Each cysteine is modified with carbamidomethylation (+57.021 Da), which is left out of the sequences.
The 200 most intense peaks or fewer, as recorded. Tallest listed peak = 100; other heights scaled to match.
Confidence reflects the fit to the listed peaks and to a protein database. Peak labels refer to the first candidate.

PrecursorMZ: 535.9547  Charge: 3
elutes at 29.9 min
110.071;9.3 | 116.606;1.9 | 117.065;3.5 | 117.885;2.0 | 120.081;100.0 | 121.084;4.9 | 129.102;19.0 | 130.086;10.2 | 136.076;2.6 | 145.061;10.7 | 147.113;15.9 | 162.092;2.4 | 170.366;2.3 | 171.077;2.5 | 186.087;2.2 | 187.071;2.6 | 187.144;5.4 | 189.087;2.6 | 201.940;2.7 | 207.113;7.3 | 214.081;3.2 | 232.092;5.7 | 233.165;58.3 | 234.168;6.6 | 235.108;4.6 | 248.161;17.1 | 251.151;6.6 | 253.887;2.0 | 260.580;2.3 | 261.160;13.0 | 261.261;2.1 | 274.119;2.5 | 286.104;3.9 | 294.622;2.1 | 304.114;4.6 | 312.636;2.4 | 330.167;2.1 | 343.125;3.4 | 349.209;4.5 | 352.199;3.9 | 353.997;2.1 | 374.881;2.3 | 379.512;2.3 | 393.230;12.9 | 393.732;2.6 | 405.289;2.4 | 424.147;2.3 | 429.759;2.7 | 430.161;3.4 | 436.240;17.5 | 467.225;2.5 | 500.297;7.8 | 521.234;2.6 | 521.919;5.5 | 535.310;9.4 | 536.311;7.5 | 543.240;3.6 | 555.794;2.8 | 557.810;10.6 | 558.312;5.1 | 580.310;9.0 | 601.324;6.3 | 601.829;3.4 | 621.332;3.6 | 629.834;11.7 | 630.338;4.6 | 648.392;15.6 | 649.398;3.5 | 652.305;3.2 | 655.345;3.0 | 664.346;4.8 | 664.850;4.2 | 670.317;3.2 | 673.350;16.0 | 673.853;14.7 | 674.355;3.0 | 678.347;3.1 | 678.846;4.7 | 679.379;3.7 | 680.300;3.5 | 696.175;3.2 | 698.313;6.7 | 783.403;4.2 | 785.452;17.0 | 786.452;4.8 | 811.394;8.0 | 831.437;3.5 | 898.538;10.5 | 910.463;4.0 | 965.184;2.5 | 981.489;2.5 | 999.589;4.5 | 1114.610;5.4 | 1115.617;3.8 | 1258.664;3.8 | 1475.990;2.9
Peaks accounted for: immonium H (110.071) | int(SG-28) (117.065) | immonium F (120.081) | immonium F+i (121.084) | y1-18 (129.102) | y1-17 (130.086) | int(SG) (145.061) | y1 (147.113) | int(ST-18) (171.077) | int(ST) (189.087) | int(FS-28) (207.113) | int(SGS-18) (214.081) | int(SGS) (232.092) | a2 (233.165) | a2+i (234.168) | int(FS) (235.108) | y2 (248.161) | int(LH) (251.151) | b2 (261.160) | int(SN(+0.98)T-18) (286.104) | int(SN(+0.98)T) (304.114) | int(N(+0.98)TL) (330.167) | y3 (349.209) | int(TLH) (352.199) | y7(2+) (393.230) | y7(2+)+i (393.732) | y4 (436.240) | int(N(+0.98)TLH) (467.225) | y9(2+) (500.297) | y10(2+) (557.810) | y10(2+)+i (558.312) | y11(2+) (601.324) | y11(2+)+i (601.829) | y12(2+) (629.834) | y12(2+)+i (630.338) | y6 (648.392) | y6+i (649.398) | y13-18(2+) (664.346) | y13-18(2+)+i (664.850) | y13(2+) (673.350) | y13(2+)+i (673.853) | y13(2+)+2i (674.355) | y7 (785.452) | y7+i (786.452) | y8 (898.538) | y9 (999.589) | y10 (1114.610) | y10+i (1115.617) | y12 (1258.664)
First choice: LFSGSN(+0.98)TLHLVSTTK
Probability: 99%
Theoretical neutral mass: 1604.8410 Da
Precursor mass error: +0.8 ppm
Explained intensity: 76%
Cleavages seen: 12 of 14
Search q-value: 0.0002

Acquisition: The enzyme used for digestion was trypsin. Instrument | Q Exactive.